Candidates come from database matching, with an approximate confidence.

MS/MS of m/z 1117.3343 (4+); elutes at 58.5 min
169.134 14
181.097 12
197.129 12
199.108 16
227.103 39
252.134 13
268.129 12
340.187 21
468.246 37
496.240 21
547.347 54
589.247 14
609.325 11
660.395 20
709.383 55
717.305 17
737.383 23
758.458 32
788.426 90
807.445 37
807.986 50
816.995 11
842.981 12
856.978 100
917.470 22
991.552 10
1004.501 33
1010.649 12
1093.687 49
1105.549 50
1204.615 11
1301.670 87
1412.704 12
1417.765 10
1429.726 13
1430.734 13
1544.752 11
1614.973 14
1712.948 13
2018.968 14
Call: [TMTpro]-SSVK[TMTpro]T[Phospho]PEPVVPTAPELQPSTSTDQPVTSEPTSQVTR (prob. 80%)
Observed mass: 4465.308 Da
Assigned peaks: 169.134: int. PV-CO, 181.097: int. PT-H2O, 197.129: int. PV, 199.108: int. PT, 227.103: int. PE, 340.187: int. PEL, 468.246: int. PELQ, 496.240: int. PTAPE, 547.347: b5-H3PO4++, 589.247: int. PSTSTD, 609.325: int. PTAPEL, 660.395: b7-H3PO4++, 709.383: b7++, 758.458: b9-H3PO4++, 788.426: y7+, 807.445: b9++, 807.986: b10-H3PO4++, 856.978: b10++, 917.470: y8+, 991.552: b13++, 1004.501: y9+, 1010.649: b4+, 1093.687: b5-H3PO4+, 1105.549: y10+, 1204.615: y11+, 1301.670: y12+, 1412.704: y13-NH3+, 1417.765: b7+, 1429.726: y13+, 1430.734: y13+ 13C, 1544.752: y14+, 1614.973: b10-H3PO4+, 1712.948: b10+

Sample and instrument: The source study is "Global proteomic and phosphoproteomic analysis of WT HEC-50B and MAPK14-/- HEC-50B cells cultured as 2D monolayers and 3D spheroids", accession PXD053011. Species: Homo sapiens. The sample: strain: HEC-50B; material: cells; time: 12 days culture; extract: phosphopeptides (Fe-NTA enrichment); mixed conditions: wild type and MAPK14 knockout, 2D monolayer and 3D spheroid; fraction: 3. Protein cleavage by trypsin. Mass spectrometer: Orbitrap Exploris 480. Fragmentation method: HCD.